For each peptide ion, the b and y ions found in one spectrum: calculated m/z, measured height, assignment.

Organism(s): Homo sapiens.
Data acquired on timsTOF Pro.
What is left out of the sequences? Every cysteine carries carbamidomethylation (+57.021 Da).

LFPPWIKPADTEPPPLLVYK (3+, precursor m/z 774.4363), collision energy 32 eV
mz[261.160] = 32 b2; mz[310.176] = 54 y2; mz[409.245] = 22 y3; mz[415.263] = 30 y7^2+; mz[455.265] = 20 b4
mz[463.789] = 75 y8^2+; mz[720.393] = 24 y13^2+; mz[732.465] = 58 y6; mz[754.429] = 34 b6; mz[829.518] = 19 y7
mz[926.571] = 100 y8; mz[982.548] = 68 y17^2+; mz[1031.075] = 44 y18^2+; mz[1055.614] = 15 y9

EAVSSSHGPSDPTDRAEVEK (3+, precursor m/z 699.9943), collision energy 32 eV
mz[276.155] = 30 y2; mz[366.206] = 54 y6^2+; mz[375.224] = 32 y3; mz[522.770] = 100 y9^2+; mz[672.326] = 32 y12^2+
mz[700.836] = 47 y13^2+; mz[755.332] = 7 b8; mz[812.882] = 47 y15^2+; mz[862.380] = 42 b17^2+; mz[899.914] = 51 y17^2+
mz[911.914] = 47 b18^2+; mz[947.479] = 19 y8; mz[949.448] = 7 y18^2+; mz[976.435] = 43 b19^2+; mz[984.966] = 33 y19^2+
mz[1044.532] = 21 y9; mz[1054.444] = 31 b11

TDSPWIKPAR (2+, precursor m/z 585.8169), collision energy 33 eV
mz[217.082] = 19 b2; mz[304.114] = 17 b3; mz[343.209] = 40 y3; mz[401.167] = 19 b4; mz[471.304] = 79 y4
mz[584.388] = 100 y5; mz[587.246] = 21 b5; mz[700.330] = 7 b6; mz[770.467] = 45 y6; mz[867.520] = 42 y7
mz[954.552] = 6 y8; mz[1069.579] = 11 y9

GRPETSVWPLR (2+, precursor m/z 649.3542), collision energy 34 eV
mz[214.130] = 61 b2; mz[385.256] = 99 y3; mz[440.225] = 47 b4; mz[541.273] = 49 b5; mz[571.335] = 67 y4
mz[628.305] = 54 b6; mz[670.404] = 35 y5; mz[727.373] = 72 b7; mz[757.436] = 38 y6; mz[858.483] = 37 y7
mz[913.453] = 42 b8; mz[1084.579] = 100 y9; mz[1123.589] = 10 b10

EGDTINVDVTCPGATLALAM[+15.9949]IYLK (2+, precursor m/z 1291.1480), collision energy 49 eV
mz[423.260] = 47 y3; mz[516.230] = 58 b5; mz[536.344] = 59 y4; mz[630.273] = 82 b6; mz[729.341] = 70 b7
mz[754.417] = 15 y6; mz[844.368] = 34 b8; mz[938.538] = 14 y8; mz[1044.484] = 68 b10; mz[1051.622] = 34 y9
mz[1204.515] = 100 b11; mz[1280.728] = 30 y12; mz[1377.781] = 16 y13; mz[1638.859] = 36 y15

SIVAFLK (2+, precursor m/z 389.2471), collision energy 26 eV
mz[201.123] = 48 b2; mz[260.197] = 81 y2; mz[371.229] = 18 b4; mz[407.265] = 79 y3; mz[478.302] = 70 y4
mz[577.371] = 100 y5; mz[690.455] = 32 y6

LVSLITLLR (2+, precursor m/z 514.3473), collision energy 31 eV
mz[213.160] = 7 b2; mz[300.192] = 10 b3; mz[401.287] = 11 y3; mz[413.276] = 10 b4; mz[502.335] = 47 y4
mz[615.419] = 36 y5; mz[728.503] = 11 y6; mz[815.535] = 100 y7; mz[914.603] = 8 y8

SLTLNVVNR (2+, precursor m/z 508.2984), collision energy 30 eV
mz[201.123] = 17 b2; mz[289.162] = 30 y2; mz[302.171] = 52 b3; mz[388.230] = 73 y3; mz[415.255] = 12 b4
mz[487.299] = 20 y4; mz[601.342] = 100 y5; mz[628.366] = 20 b6; mz[714.426] = 32 y6; mz[815.473] = 62 y7